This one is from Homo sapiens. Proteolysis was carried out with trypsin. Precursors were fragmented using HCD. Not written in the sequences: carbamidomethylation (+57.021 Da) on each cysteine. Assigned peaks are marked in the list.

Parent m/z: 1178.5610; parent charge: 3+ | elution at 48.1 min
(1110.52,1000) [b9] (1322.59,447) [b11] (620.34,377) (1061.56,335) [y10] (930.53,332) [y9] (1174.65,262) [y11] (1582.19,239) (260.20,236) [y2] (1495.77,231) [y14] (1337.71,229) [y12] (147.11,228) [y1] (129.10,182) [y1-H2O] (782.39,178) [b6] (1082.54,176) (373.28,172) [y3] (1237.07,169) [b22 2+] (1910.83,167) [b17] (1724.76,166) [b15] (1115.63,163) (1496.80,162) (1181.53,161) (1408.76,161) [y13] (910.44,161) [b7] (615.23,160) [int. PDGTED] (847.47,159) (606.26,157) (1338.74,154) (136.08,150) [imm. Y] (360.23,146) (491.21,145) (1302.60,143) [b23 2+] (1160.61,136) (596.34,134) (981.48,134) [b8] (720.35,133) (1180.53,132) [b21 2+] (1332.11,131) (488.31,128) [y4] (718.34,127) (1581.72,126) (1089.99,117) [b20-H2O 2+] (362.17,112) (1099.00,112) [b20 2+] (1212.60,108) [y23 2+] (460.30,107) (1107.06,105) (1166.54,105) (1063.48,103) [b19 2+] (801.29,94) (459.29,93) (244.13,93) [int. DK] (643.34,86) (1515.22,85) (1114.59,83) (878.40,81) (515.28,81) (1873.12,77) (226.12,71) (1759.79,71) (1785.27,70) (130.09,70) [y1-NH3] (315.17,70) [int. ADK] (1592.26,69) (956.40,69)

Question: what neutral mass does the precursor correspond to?
It comes to 3532.661 Da, via (m/z − 1.00728) × 3.

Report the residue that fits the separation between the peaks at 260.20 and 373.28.
The separation is 113.08, consistent with leucine or isoleucine (L/I) at residue mass 113.08.

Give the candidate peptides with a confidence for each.
[-17.0265]-QKQREEQAEPDGTEDADKSAYLMGLNSADLLK [99%]

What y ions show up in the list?
y1, y2, y3, y4, y9, y10, y11, y12, y13, y14 and y23.